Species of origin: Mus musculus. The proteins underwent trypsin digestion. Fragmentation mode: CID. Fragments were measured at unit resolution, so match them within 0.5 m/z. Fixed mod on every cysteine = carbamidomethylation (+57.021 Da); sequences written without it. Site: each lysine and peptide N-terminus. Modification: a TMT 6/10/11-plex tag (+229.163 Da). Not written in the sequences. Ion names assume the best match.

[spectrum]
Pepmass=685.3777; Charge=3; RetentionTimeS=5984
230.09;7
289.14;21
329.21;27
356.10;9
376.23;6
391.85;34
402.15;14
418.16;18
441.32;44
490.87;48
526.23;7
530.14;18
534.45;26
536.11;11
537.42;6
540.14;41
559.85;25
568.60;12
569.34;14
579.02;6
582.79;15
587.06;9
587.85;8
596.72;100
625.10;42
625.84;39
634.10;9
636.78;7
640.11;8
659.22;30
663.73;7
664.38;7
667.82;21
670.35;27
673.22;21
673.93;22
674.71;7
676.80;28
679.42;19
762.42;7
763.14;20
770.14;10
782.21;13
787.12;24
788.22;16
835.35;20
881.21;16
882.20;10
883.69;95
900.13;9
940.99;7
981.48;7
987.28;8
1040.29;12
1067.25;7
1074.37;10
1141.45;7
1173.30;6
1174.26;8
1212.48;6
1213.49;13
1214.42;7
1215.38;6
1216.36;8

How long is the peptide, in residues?
A total of 17 residues.

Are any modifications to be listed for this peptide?
Nope.

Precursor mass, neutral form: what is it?
2053.111 Da = 3 × (m/z − 1.00728).

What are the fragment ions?
* 883.69 = b15²⁺
* 490.87 = b8²⁺
* 441.32 = b7²⁺
* 625.10 = b11-H2O²⁺
* 391.85 = b6²⁺
* 659.22 = y5
* 329.21 = b1
* 534.45 = b9²⁺
* 787.12 = y6
* 289.14 = y2
* 763.14 = b13²⁺
* 679.42 = prec-H2O³⁺
* 530.14 = y4
* 881.21 = b7
* 402.15 = y3
* 782.21 = b6
* 1074.37 = y9
* 882.20 = b7+i
* 587.06 = y10²⁺
* 634.10 = b11²⁺
* 900.13 = y7
* 987.28 = y8
* 636.78 = y11²⁺
* 1173.30 = y10

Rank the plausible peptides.
VPGNNAVVSSLQEQLNR
Estimated confidence: 99%

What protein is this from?
Rho GTPase-activating protein 23 (Arhgap23, Q69ZH9), residues 939 to 955.